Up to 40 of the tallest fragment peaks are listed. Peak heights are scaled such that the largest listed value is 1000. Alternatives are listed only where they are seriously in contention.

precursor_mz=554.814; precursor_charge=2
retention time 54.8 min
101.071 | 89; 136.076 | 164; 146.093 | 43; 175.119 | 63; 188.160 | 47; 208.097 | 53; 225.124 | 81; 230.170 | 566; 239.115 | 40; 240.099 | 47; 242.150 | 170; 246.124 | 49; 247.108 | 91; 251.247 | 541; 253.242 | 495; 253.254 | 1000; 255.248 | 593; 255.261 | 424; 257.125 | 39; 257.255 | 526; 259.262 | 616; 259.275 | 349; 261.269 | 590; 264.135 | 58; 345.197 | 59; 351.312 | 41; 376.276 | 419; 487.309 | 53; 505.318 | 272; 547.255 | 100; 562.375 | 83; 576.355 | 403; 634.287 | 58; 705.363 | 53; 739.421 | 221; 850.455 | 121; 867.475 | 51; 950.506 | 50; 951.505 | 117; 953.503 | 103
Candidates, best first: {"LQQYAEK(tmt)": 0.99}
Chemical formula: C47[13C]4H82N11[15N]O15 | Calculated mass: 1107.6127 Da | Matched intensity: 29% | Bond coverage: 5 of 6
Ion assignments:
101.071 | 89 (imm. Q); 136.076 | 164 (imm. Y); 146.093 | 43 (?); 175.119 | 63 (?); 188.160 | 47 (?); 208.097 | 53 (?); 225.124 | 81 (b2-NH3); 230.170 | 566 (intact tag); 239.115 | 40 (?); 240.099 | 47 (?); 242.150 | 170 (b2); 246.124 | 49 (?); 247.108 | 91 (?); 251.247 | 541 (?); 253.242 | 495 (?); 253.254 | 1000 (?); 255.248 | 593 (?); 255.261 | 424 (?); 257.125 | 39 (?); 257.255 | 526 (?); 259.262 | 616 (?); 259.275 | 349 (?); 261.269 | 590 (?); 264.135 | 58 (?); 345.197 | 59 (?); 351.312 | 41 (?); 376.276 | 419 (y1); 487.309 | 53 (y2-H2O); 505.318 | 272 (y2); 547.255 | 100 (?); 562.375 | 83 (?); 576.355 | 403 (y3); 634.287 | 58 (?); 705.363 | 53 (?); 739.421 | 221 (y4); 850.455 | 121 (y5-NH3); 867.475 | 51 (y5); 950.506 | 50 (?); 951.505 | 117 (?); 953.503 | 103 (?)

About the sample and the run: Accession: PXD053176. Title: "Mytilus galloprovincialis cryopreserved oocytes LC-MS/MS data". The sample analysed here came from Mytilus galloprovincialis. Sample details: material: oocytes; multiplexed conditions: seawater control, DMSO 1.5 M, ethylene glycol 1.5 M, each cryoprotectant with flash freezing or monitored slow freezing; fraction: 2. Protease used: trypsin. The instrument in this experiment was LTQ Orbitrap Elite.